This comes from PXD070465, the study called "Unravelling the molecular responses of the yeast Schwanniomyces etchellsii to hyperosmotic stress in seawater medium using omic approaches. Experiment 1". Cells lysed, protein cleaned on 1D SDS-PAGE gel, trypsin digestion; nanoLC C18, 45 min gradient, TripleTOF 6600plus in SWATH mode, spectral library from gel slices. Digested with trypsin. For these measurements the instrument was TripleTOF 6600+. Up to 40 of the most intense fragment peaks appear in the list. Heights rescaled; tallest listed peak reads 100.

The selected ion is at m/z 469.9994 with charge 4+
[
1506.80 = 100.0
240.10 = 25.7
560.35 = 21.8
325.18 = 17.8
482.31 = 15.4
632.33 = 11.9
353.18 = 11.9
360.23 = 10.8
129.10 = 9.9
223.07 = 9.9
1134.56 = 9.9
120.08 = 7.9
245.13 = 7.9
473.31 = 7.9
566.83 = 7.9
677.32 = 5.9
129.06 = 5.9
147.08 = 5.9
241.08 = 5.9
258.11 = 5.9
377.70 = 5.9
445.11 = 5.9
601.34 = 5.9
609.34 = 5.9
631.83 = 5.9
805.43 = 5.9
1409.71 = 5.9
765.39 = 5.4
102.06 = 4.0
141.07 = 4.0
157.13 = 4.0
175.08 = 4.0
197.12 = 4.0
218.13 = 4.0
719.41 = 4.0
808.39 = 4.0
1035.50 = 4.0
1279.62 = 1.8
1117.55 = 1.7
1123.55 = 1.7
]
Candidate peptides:
* EQIPFKVDDSSASIGKR (near certain, 99%)
Elemental formula: C81H133N23O28
Error: -0.3 ppm
Matched intensity: 61%
Precursor neutral mass: 1875.968 Da
Residues the ladder does not order: E1-Q2, S10-A12, G15-R17
Peak identities:
y14: 1506.80
b2-H2O: 240.10
y5: 560.35
b3-H2O: 353.18
y3: 360.23
y11: 1134.56
imm. F: 120.08
int PF: 245.13
y4: 473.31
b2-NH3: 241.08
b2: 258.11
y12++: 631.83
y8: 805.43
y13: 1409.71
y10: 1035.50
y11-NH3: 1117.55